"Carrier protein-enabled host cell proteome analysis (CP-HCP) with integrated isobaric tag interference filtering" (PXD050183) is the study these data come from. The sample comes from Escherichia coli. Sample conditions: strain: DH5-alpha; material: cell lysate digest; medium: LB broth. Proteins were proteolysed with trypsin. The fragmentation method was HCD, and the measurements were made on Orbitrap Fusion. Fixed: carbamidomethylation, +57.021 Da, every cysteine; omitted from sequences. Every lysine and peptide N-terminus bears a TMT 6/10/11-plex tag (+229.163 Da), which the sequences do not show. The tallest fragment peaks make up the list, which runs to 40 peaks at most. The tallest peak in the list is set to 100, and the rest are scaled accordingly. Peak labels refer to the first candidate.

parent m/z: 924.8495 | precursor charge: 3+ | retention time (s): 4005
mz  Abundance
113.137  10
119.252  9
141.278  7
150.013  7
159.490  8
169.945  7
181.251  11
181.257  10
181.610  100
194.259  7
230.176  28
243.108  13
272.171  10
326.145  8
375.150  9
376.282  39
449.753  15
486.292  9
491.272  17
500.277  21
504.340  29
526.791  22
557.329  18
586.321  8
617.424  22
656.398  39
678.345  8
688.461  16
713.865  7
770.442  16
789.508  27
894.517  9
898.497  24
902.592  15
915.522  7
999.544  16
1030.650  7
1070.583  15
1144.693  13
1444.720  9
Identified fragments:
243.11  internal NQ
376.28  y1
486.29  b2
504.34  y2
557.33  b3
617.42  y3
656.40  b4
688.46  y4
770.44  b5
789.51  y5
898.50  b6
902.59  y6
999.54  b7
1030.65  y7
1070.58  b8
1144.69  y8
1444.72  b12
Candidate sequences: {"QQAVNQTATSDALANQLTALQK": "99%"}
Protein match: Protein HemX (hemX, P09127); Protein positions: 60-81; Protein's organism: Escherichia coli; Stretches of unproven order: Q1-Q2, T9-A12, L13-A14